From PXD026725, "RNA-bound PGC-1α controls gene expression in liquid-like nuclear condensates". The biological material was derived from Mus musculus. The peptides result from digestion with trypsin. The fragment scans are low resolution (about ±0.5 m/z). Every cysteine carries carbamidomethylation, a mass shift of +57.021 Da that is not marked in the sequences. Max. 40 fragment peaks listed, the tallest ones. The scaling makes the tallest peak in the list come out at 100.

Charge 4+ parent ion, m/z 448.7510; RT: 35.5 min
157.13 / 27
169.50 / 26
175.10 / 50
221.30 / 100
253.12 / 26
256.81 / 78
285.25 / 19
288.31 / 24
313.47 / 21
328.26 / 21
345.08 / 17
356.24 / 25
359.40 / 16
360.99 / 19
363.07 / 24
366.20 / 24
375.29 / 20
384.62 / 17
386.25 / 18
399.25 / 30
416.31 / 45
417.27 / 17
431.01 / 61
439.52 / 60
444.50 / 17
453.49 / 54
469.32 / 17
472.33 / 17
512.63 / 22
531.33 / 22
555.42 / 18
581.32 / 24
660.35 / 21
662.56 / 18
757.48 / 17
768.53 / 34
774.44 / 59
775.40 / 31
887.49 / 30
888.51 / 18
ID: RKALAIDHLNEDQLR, confident
Modified residues: none
Elemental formula: C76H130N26O24
Theoretical neutral mass: 1790.9751 Da
Precursor error: -0.1 ppm
Matched intensity: 47%
From protein: Troponin T, cardiac muscle (Tnnt2, P50752)
Residues: 229-243
Measured neutral mass: 1790.975 Da
Matched peaks:
m/z 157.13: y1-18
m/z 175.10: y1
m/z 285.25: b2
m/z 288.31: y2
m/z 328.26: a3
m/z 356.24: b3
m/z 399.25: y3-17
m/z 416.31: y3
m/z 417.27: y3 isotope
m/z 453.49: b8^2
m/z 469.32: b4
m/z 531.33: y4
m/z 660.35: y5
m/z 662.56: y11^2
m/z 768.53: b7
m/z 774.44: y6
m/z 775.40: y6 isotope
m/z 887.49: y7
m/z 888.51: y7 isotope